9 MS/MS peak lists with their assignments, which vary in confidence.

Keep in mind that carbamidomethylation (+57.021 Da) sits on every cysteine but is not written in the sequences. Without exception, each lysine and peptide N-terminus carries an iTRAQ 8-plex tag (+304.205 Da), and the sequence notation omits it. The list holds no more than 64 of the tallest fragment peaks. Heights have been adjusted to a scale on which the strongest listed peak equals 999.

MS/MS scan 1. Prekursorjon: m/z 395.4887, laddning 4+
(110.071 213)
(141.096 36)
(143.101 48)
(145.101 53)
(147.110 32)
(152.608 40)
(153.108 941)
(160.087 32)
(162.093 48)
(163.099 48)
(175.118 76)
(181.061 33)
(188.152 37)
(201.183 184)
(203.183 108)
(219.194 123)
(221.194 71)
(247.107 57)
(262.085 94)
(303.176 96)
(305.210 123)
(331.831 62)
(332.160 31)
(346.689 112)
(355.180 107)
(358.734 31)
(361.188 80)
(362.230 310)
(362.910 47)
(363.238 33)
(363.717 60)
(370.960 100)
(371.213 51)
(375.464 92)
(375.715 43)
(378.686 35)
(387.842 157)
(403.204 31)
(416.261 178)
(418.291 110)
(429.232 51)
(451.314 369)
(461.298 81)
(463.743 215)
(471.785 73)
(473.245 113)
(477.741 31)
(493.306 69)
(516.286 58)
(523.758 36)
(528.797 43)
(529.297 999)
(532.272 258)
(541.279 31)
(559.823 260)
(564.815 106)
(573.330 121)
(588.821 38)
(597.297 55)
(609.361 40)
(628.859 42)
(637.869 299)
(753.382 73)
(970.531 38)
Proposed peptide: GVVRPEDAK
Assignment confidence: 0.99
Ion assignments: 529.297 -> b7(2+), 451.314 -> y1, 362.230 -> b1, 559.823 -> y7(2+), 305.210 -> cleaved tag, 564.815 -> b8(2+), 461.298 -> b2, 471.785 -> b6(2+), 609.361 -> y8(2+), 358.734 -> b4(2+)

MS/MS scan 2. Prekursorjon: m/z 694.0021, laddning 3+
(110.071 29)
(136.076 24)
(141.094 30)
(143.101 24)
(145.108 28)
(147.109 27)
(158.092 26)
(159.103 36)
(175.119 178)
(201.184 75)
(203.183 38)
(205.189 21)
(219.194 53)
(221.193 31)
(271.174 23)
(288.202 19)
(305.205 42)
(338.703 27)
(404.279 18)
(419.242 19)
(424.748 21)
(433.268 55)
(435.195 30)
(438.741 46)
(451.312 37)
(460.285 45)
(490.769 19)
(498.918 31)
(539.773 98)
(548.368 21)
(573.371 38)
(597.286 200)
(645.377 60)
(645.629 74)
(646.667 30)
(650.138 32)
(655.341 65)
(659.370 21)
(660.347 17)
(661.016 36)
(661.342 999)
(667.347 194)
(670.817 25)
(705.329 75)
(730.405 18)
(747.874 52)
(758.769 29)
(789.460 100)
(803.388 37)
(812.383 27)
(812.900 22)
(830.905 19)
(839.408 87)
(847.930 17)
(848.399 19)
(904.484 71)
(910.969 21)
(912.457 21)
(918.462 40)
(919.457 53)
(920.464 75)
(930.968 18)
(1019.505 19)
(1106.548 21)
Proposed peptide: QSRAESDDFS(ph)ITALR
Assignment confidence: 0.99
Ion assignments: 661.342 -> precursor-H3PO4(3+), 597.286 -> b8(2+), 175.119 -> y1, 789.460 -> y7-H3PO4, 539.773 -> b7(2+), 705.329 -> b10-H3PO4(2+), 904.484 -> y8-H3PO4, 433.268 -> b1, 438.741 -> b5(2+), 460.285 -> y4, 573.371 -> y5, 812.383 -> b12-H3PO4(2+), 338.703 -> b3(2+), 158.092 -> y1-NH3, 670.817 -> b9(2+), 271.174 -> y2-NH3, 1106.548 -> y10-H3PO4, 659.370 -> b3-NH3, 1019.505 -> y9-H3PO4, 288.202 -> y2, 730.405 -> b4-NH3

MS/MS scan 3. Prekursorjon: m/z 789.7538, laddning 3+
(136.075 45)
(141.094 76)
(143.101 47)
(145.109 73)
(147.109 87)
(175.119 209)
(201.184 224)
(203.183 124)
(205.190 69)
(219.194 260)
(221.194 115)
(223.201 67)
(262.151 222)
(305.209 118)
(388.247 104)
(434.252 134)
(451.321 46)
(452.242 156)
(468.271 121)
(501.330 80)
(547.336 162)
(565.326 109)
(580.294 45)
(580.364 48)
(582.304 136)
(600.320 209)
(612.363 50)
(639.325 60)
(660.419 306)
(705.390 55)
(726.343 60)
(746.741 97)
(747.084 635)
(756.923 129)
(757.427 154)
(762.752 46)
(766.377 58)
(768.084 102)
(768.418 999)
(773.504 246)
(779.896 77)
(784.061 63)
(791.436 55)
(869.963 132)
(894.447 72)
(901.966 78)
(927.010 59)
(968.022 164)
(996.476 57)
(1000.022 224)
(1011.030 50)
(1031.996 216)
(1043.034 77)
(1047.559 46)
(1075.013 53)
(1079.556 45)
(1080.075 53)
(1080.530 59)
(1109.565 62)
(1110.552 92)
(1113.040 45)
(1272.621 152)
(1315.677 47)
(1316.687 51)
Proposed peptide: M(ox)LPEKWQTM(ox)PYFR
Assignment confidence: 0.90
Ion assignments: 768.418 -> precursor-CH4SO(3+), 175.119 -> y1, 452.242 -> b1, 582.304 -> y4, 869.963 -> y11-CH4SO(2+), 565.326 -> b2, 501.330 -> b2-CH4SO, 901.966 -> y11(2+), 779.896 -> y9-H2O(2+), 894.447 -> y7-CH4SO, 1080.530 -> y8-CH4SO, 791.436 -> b4, 612.363 -> b5(2+), 136.075 -> Imm-Y

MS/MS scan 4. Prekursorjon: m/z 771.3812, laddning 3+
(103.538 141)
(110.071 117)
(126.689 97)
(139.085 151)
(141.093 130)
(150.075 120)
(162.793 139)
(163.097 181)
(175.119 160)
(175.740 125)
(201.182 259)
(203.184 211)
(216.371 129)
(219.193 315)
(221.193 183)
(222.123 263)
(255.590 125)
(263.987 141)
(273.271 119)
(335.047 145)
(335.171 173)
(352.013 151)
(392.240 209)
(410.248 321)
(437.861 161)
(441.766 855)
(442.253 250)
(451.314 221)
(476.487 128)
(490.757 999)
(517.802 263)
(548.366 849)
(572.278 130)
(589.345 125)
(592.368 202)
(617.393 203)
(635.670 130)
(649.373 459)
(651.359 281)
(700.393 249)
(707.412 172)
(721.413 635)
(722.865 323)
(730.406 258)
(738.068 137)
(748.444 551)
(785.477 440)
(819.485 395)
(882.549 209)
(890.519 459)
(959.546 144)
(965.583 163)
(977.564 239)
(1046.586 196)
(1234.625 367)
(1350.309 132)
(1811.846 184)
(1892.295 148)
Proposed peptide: SSLGVAASSS(ph)TPPAS(ph)PK
Assignment confidence: 0.30
Also possible: SSLGVAASSST(ph)PPAS(ph)PK 0.30; SSLGVAASS(ph)STPPAS(ph)PK 0.25; SSLGVAAS(ph)SSTPPAS(ph)PK 0.10
Localization is not certain.
Ion assignments, assuming the first: 490.757 -> y6(2+), 441.766 -> y6-H3PO4(2+), 548.366 -> y2, 748.444 -> b5, 649.373 -> b4, 890.519 -> b7, 785.477 -> y5-H3PO4, 819.485 -> b6, 1234.625 -> b11-H3PO4, 977.564 -> b8, 451.314 -> y1, 392.240 -> b1, 617.393 -> y3-H3PO4, 592.368 -> b3, 1046.586 -> b9-H2O, 959.546 -> b8-H2O

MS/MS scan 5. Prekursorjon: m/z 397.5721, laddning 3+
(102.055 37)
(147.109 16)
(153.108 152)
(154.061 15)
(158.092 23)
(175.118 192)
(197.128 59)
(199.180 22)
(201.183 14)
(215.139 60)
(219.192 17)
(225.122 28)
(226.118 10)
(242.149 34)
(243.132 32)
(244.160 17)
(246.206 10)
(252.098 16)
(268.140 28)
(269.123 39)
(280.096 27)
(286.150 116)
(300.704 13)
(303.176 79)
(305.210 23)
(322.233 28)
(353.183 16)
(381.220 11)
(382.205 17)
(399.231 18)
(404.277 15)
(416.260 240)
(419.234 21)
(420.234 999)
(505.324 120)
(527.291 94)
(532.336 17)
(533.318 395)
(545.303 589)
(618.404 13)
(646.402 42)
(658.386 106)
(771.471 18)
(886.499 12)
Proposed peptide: DLIELQR
Assignment confidence: 0.99
Ion assignments: 420.234 -> b1, 545.303 -> y4, 533.318 -> b2, 416.260 -> y3, 175.118 -> y1, 505.324 -> a2, 286.150 -> y2-NH3, 658.386 -> y5, 527.291 -> y4-H2O, 303.176 -> y2, 215.139 -> internal IE-CO, 646.402 -> b3, 102.055 -> Imm-E, 242.149 -> internal LQ, 243.132 -> internal IE, 225.122 -> internal IE-H2O, 305.210 -> cleaved tag, 158.092 -> y1-NH3, 399.231 -> y3-NH3, 771.471 -> y6, 618.404 -> a3

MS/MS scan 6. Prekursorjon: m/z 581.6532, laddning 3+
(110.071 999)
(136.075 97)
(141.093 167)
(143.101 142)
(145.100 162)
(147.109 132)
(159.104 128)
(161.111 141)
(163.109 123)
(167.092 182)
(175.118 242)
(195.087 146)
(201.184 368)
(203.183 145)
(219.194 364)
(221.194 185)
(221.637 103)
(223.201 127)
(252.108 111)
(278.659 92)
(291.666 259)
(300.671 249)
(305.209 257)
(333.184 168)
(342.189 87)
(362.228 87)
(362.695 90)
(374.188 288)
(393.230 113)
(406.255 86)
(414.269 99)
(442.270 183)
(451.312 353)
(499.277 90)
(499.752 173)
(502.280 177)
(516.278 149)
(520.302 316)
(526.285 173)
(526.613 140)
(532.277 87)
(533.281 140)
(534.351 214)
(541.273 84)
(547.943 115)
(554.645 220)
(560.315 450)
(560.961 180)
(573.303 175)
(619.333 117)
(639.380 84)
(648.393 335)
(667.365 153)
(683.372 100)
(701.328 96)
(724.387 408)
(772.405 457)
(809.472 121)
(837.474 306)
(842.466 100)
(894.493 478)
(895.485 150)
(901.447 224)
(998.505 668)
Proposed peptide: TNFGIGHNM(ox)K
Assignment confidence: 0.99
Ion assignments: 110.071 -> Imm-H, 894.493 -> b6, 560.315 -> precursor-CH4SO(3+), 724.387 -> b4, 451.312 -> y1, 648.393 -> y3-CH4SO, 520.302 -> b2, 837.474 -> b5, 305.209 -> cleaved tag, 534.351 -> y2-CH4SO, 502.280 -> b2-H2O, 573.303 -> b8(2+), 667.365 -> b3, 516.278 -> b7(2+), 809.472 -> a5, 842.466 -> y5-CH4SO, 406.255 -> b1, 639.380 -> a3

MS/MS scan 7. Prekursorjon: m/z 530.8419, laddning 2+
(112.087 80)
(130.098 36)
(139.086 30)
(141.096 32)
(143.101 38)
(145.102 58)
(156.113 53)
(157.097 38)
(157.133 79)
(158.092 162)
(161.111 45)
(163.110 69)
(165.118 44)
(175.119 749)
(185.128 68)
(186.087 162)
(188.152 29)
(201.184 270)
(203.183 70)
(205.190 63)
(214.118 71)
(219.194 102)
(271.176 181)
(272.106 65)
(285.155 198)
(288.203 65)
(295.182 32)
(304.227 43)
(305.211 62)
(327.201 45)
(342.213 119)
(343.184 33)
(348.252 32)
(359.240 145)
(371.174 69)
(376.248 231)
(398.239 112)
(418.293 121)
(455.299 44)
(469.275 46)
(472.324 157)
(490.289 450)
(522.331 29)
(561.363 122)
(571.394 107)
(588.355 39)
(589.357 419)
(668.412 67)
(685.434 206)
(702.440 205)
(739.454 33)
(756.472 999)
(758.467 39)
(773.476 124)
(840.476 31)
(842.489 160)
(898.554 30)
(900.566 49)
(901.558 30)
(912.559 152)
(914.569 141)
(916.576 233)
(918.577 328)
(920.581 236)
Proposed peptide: ANVLALR
Assignment confidence: 0.99
Ion assignments: 175.119 -> y1, 490.289 -> b2, 589.357 -> b3, 376.248 -> b1, 685.434 -> y6, 702.440 -> b4, 271.176 -> y2-NH3, 158.092 -> y1-NH3, 472.324 -> y4, 359.240 -> y3, 773.476 -> b5, 561.363 -> a3, 342.213 -> y3-NH3, 398.239 -> internal NVLA, 571.394 -> y5, 112.087 -> Imm-R-NH3, 157.133 -> internal LA-CO, 214.118 -> internal NV, 185.128 -> internal LA, 668.412 -> y6-NH3, 288.203 -> y2, 305.211 -> cleaved tag, 327.201 -> internal NVL, 455.299 -> y4-NH3, 348.252 -> a1, 522.331 -> precursor-NH3(2+)

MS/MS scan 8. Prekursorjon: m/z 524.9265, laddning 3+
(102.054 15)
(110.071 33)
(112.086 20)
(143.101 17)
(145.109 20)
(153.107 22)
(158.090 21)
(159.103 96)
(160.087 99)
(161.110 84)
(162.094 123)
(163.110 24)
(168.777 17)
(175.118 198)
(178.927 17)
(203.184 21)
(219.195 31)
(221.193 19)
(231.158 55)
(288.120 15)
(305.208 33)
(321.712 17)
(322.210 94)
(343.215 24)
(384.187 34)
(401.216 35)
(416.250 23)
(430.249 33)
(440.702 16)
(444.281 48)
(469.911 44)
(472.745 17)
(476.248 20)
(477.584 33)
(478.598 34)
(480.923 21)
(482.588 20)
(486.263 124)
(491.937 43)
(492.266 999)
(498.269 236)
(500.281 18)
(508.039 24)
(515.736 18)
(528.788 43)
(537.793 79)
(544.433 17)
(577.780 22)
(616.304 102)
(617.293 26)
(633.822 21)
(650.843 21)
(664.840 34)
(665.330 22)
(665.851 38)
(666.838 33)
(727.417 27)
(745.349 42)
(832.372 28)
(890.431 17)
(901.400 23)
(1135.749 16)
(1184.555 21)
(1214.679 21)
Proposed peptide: RLS(ph)SEGGTPER
Assignment confidence: 0.98
Ion assignments: 492.266 -> precursor-H3PO4(3+), 175.118 -> y1, 616.304 -> y6, 322.210 -> b3-H3PO4(2+), 537.793 -> b8-H3PO4(2+), 231.158 -> b1(2+), 745.349 -> y7, 401.216 -> y3, 384.187 -> y3-NH3, 430.249 -> b5-H3PO4(2+), 832.372 -> y8, 901.400 -> y9-H3PO4, 577.780 -> b8-H2O(2+), 158.090 -> y1-NH3, 650.843 -> b10-H3PO4(2+), 112.086 -> Imm-R-NH3, 102.054 -> Imm-E

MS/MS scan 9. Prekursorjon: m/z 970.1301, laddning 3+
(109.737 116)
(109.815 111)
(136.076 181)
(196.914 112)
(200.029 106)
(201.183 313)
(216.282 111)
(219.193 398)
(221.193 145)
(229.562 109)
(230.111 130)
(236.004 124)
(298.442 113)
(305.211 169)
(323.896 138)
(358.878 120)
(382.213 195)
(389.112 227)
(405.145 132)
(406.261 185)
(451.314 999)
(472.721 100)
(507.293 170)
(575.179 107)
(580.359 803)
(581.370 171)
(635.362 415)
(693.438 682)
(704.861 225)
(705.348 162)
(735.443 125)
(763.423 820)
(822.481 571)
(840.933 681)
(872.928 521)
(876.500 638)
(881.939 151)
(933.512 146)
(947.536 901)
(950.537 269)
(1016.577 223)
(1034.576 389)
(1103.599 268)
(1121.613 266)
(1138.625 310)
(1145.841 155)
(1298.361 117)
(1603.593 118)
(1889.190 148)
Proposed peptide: TTQQLASSYS(ph)M(ox)GDSTQELEK
Assignment confidence: 0.80
Also possible: TTQQLASSYSM(ox)GDS(ph)TQELEK 0.05; TTQQLASSY(ph)SM(ox)GDSTQELEK 0.05
Localization is not certain.
Ion assignments, assuming the first: 451.314 -> y1, 947.536 -> b6, 763.423 -> b4, 580.359 -> y2, 693.438 -> y3, 876.500 -> b5, 822.481 -> y4, 635.362 -> b3, 1034.576 -> b7, 1138.625 -> y7, 950.537 -> y5, 1103.599 -> b8-H2O, 1121.613 -> b8, 1016.577 -> b7-H2O, 406.261 -> b1, 136.076 -> Imm-Y, 305.211 -> cleaved tag, 933.512 -> y5-NH3, 230.111 -> internal TQ

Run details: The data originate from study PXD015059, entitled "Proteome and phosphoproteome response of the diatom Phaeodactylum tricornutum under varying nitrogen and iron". The biological material was derived from Phaeodactylum tricornutum. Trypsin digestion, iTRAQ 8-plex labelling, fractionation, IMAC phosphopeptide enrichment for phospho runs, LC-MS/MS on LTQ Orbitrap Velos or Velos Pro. Proteins were cut into peptides with trypsin. Recorded on LTQ Orbitrap Velos.